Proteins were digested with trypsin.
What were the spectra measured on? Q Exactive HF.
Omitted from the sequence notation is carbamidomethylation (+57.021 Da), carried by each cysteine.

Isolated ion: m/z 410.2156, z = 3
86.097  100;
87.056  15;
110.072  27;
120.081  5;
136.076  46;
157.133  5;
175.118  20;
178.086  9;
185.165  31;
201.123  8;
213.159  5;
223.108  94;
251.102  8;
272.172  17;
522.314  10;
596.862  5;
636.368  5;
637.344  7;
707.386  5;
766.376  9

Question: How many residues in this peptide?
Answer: It contains 10 residues.

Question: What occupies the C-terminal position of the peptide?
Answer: Arginine (R)

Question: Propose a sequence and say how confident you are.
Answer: {"SYLVEDIHPR": "firm"}

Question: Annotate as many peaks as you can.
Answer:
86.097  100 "L/I immonium";
87.056  15 "?";
110.072  27 "H immonium";
120.081  5 "?";
136.076  46 "Y immonium";
157.133  5 "?";
175.118  20 "y(1)";
178.086  9 "?";
185.165  31 "internal LV-CO";
201.123  8 "?";
213.159  5 "internal LV";
223.108  94 "a(2)";
251.102  8 "b(2)";
272.172  17 "y(2)";
522.314  10 "y(4)";
596.862  5 "?";
636.368  5 "?";
637.344  7 "y(5)";
707.386  5 "?";
766.376  9 "y(6)"

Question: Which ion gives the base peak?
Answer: Peak at m/z 86.097, assigned L/I immonium: the immonium ion of leucine or isoleucine.

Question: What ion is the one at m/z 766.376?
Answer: At m/z 766.376: y(6), corresponding to the last 6 residues (EDIHPR), charge 1+.

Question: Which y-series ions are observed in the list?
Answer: y1, y2, y4, y5 and y6.

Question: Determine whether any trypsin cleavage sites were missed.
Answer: No missed cleavages.